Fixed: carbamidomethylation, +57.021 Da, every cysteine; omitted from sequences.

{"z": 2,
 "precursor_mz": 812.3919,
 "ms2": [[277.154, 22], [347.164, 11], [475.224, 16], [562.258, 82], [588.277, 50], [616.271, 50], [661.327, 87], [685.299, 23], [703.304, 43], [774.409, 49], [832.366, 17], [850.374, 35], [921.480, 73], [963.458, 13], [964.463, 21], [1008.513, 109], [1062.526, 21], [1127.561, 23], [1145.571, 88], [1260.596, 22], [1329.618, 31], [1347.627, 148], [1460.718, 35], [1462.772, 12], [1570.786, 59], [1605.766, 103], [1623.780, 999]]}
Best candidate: YLSDHSFLVSQGDR
Posterior probability: 99%
Chemical formula: C71H106N20O24
Precursor error: +0.2 ppm
Bond coverage: 11 of 13
Source protein: von Willebrand factor (VWF, P04275)
Residues: 1584-1597
Observed mass: 1622.769 Da
Residues whose order the peaks leave open: G12-R14
Peak assignments: 277.154 [b2], 347.164 [y3], 475.224 [y4], 562.258 [y5], 588.277 [a5], 616.271 [b5], 661.327 [y6], 685.299 [b6-H2O], 703.304 [b6], 774.409 [y7], 832.366 [b7-H2O], 850.374 [b7], 921.480 [y8], 963.458 [b8], 1008.513 [y9], 1062.526 [b9], 1127.561 [y10-H2O], 1145.571 [y10], 1260.596 [y11], 1329.618 [y12-H2O], 1347.627 [y12], 1460.718 [y13], 1623.780 [p]

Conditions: The sample comes from Homo sapiens. Digestion was done with trypsin. Which instrument? timsTOF Pro. Fragment m/z values are singly charged equivalents where a charge could be assigned, and as recorded otherwise.